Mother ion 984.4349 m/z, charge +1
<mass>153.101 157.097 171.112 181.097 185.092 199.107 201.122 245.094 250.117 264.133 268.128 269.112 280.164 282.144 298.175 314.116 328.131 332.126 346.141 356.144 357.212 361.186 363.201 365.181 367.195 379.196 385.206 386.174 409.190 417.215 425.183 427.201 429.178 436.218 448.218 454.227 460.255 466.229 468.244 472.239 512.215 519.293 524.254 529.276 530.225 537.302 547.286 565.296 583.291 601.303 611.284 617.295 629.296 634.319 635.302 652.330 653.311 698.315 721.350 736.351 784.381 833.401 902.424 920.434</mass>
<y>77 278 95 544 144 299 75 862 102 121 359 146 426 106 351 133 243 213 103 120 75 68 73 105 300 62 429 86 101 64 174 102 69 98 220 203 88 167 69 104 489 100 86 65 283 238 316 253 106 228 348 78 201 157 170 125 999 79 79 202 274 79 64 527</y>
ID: SPM[+15.9949]PTVSSY (very high, 99%)
Error: +0.6 ppm
Share of listed intensity explained: 56%
Cleavages seen: 6 of 8
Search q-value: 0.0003
Protein: Homeobox protein cut-like 1 (CUX1, P39880)
Protein positions: 749-757
Annotation: 157.10 is a2+ | 185.09 is b2+ | 268.13 is b3-CH4SO+ | 269.11 is y2+ | 280.16 is internal PTV-H2O | 298.18 is internal PTV | 328.13 is internal M[+15.9949]PT-H2O | 332.13 is b3+ | 346.14 is internal M[+15.9949]PT | 356.14 is y3+ | 365.18 is b4-CH4SO+ | 385.21 is internal PTVS | 429.18 is b4+ | 466.23 is b5-CH4SO+ | 472.24 is internal PTVSS | 512.22 is b5-H2O+ | 530.23 is b5+ | 565.30 is b6-CH4SO+ | 601.30 is a6+ | 611.28 is b6-H2O+ | 629.30 is b6+ | 635.30 is y6-H2O+ | 652.33 is b7-CH4SO+ | 653.31 is y6+ | 698.32 is b7-H2O+ | 736.35 is y7-CH4SO+ | 833.40 is y8-CH4SO+ | 920.43 is p-CH4SO+

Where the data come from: Protease: none. What were the spectra measured on? Orbitrap Fusion Lumos.